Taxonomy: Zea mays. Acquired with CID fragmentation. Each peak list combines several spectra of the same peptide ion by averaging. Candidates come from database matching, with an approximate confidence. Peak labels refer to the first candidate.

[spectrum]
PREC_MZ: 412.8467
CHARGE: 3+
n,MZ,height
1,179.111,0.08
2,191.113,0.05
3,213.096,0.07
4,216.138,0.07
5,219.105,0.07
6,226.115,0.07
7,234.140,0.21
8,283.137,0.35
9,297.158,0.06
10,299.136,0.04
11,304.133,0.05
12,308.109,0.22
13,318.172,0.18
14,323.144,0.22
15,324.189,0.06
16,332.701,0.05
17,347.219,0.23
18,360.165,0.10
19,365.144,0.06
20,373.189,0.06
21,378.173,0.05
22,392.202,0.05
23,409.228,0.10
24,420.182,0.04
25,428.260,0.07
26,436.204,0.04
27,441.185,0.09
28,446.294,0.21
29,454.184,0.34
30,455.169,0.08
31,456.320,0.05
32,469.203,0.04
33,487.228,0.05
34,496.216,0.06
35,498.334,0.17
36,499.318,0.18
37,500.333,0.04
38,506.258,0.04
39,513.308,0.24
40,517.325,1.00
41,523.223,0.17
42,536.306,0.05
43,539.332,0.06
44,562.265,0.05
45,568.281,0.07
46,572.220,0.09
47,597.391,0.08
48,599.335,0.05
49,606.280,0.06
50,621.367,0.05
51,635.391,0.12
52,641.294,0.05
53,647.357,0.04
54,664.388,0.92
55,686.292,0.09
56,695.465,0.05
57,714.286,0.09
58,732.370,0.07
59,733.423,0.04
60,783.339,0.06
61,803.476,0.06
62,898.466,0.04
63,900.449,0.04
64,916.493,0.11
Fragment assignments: 213.096: y2 | 323.144: b4 | 360.165: y3 | 454.184: b5 | 523.223: y4 | 686.292: y5 | 714.286: b7 | 783.339: y6
Candidate: AGHGMPYYFGH
Confidence: 90%
Chemical formula: C58H73N15O14S
Matched intensity: 15%
Backbone bonds with an ion: 6 of 10